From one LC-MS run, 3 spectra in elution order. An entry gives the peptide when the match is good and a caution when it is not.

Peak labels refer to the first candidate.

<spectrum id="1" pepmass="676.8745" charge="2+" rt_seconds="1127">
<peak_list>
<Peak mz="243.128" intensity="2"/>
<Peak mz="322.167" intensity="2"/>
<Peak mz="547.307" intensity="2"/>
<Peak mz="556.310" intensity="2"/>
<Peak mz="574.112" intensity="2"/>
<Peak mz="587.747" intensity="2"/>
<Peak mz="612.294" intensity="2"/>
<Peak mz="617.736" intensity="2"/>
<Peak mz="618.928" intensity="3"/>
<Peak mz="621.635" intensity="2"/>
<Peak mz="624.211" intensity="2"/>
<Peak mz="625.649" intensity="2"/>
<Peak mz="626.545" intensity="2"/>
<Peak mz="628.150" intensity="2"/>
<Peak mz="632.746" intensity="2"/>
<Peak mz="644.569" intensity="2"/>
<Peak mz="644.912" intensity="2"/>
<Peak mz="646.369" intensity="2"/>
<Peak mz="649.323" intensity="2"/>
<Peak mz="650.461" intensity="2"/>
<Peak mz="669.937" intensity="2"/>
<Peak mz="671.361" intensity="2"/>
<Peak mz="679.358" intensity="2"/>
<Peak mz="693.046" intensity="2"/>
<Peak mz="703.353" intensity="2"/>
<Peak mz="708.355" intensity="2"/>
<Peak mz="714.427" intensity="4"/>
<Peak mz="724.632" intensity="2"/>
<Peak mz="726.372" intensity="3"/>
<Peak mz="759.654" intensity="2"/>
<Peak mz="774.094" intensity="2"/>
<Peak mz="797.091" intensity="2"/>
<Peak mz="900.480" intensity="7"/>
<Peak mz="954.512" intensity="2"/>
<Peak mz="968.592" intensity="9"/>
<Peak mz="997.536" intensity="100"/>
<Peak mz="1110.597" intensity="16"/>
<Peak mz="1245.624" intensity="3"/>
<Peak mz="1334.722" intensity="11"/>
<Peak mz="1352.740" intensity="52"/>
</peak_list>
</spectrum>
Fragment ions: 714.427 [y6], 900.480 [y8], 997.536 [y9], 1110.597 [y10], 243.128 [b2], 726.372 [b7], 547.307 [y10-NH3++], 708.355 [b7-H2O], 1352.740 [precursor]
Proposed peptide: ELLPGESNKIPR
P(correct): 50%

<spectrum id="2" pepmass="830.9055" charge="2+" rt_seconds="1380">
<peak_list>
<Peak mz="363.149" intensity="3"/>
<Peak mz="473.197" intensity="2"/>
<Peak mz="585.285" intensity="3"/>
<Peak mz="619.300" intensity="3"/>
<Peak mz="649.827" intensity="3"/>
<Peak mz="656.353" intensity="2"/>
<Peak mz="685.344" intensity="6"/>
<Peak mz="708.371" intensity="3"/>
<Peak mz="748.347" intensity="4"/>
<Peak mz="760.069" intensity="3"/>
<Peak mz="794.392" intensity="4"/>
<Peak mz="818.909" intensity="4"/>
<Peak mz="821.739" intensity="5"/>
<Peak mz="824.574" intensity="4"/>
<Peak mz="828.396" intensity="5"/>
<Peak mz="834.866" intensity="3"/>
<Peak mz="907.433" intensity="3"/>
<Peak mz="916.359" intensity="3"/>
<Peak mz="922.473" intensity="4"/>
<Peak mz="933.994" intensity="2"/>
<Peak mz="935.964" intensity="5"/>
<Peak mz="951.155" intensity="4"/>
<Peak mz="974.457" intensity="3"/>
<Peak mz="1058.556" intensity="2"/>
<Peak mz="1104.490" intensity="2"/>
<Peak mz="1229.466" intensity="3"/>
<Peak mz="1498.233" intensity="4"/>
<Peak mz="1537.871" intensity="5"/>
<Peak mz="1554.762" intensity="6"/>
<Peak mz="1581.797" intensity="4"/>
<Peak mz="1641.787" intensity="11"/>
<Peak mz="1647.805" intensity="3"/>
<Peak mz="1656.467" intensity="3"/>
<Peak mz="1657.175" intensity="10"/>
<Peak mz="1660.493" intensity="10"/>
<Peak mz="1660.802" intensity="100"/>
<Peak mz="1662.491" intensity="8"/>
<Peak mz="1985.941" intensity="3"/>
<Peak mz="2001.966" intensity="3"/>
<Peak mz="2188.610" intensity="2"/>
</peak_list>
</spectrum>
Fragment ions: 363.149 [y4], 619.300 [y6], 748.347 [y7], 656.353 [b6], 649.827 [b11++], 685.344 [b12++], 473.197 [y5-H2O], 1660.802 [precursor]
Proposed peptide: PSKETIEQEKQAGES
P(correct): 90%
From protein: Thymosin beta-4 (TMSB4X, P62328)
Residues: 30-44
Protein's organism: Homo sapiens
Order not shown by the fragments: P1-I6, E7-Q8, K10-Q11, G13-S15

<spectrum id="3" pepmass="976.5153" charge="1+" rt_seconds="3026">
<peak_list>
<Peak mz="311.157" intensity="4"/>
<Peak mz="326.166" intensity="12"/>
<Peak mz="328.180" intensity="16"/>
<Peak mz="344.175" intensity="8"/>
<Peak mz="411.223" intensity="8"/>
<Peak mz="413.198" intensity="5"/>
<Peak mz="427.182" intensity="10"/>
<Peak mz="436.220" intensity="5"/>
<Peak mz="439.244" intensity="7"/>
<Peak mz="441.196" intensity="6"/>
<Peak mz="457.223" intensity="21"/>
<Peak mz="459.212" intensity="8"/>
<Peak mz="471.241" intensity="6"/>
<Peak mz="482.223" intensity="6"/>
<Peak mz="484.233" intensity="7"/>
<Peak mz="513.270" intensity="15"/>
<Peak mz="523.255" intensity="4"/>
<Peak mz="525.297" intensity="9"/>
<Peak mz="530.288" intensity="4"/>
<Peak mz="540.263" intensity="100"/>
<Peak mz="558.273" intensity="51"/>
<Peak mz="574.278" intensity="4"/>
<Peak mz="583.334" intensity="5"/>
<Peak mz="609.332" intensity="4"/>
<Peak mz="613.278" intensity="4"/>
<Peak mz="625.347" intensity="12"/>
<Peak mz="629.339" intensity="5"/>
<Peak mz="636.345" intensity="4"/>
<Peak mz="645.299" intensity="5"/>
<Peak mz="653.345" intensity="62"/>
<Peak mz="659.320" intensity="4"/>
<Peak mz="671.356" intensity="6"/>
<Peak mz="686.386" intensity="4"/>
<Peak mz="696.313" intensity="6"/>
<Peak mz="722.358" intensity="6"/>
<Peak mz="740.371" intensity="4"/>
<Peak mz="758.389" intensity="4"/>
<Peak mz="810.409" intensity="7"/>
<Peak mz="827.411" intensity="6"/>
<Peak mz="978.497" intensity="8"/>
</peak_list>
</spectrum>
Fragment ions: 471.241 [b4], 558.273 [b5], 671.356 [b6], 758.389 [b7], 540.263 [b5-H2O], 653.345 [b6-H2O], 740.371 [b7-H2O], 827.411 [b8-H2O], 530.288 [a5]
Proposed peptide: LEIDSLSSL
P(correct): 90%
From protein: Zyxin (ZYX, Q15942)
Residues: 146-154
Protein's organism: Homo sapiens
Order not shown by the fragments: L1-D4, S8-L9

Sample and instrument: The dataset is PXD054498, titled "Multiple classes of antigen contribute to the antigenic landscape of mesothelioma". Species sampled: Homo sapiens. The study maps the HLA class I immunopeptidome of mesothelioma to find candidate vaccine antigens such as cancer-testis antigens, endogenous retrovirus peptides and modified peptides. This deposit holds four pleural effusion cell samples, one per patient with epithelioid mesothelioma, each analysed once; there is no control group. Conditions of this sample: material: pleural effusion cells; clinical group: epithelioid malignant pleural mesothelioma; extract: HLA class I peptides (W6/32 immunoprecipitation). These are peptides measured without any protease digest. Recorded on Bruker Daltonics timsTOF series.